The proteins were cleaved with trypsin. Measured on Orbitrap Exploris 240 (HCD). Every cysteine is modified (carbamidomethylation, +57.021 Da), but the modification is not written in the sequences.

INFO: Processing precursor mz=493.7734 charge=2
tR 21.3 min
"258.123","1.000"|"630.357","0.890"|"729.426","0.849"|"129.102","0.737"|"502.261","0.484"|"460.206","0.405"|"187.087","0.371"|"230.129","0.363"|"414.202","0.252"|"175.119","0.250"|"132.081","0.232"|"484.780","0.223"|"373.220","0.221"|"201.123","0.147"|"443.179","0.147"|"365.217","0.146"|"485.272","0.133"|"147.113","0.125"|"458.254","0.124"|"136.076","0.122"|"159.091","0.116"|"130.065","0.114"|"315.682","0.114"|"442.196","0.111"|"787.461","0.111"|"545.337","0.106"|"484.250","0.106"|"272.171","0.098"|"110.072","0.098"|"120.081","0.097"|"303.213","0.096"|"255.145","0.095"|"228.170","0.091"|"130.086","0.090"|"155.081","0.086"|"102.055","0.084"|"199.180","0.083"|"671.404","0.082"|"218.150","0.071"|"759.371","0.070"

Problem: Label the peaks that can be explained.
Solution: y1 at 175.119; y2 at 272.171; y3 at 373.220; y4 at 502.261; y5 at 630.357; y5 2+ at 315.682; y6 at 729.426; y6 2+ at 365.217; y7 2+ at 458.254; b2 at 258.123; y2-NH3 at 255.145; y4-H2O at 484.250; a2 at 230.129; VK internal at 228.170; Imm-E at 102.055; Imm-W at 159.091

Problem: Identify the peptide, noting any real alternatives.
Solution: AWVKETPR - confident

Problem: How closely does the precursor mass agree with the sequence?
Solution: The theoretical value, m/z 493.7745, yields a relative error of -2.3 ppm.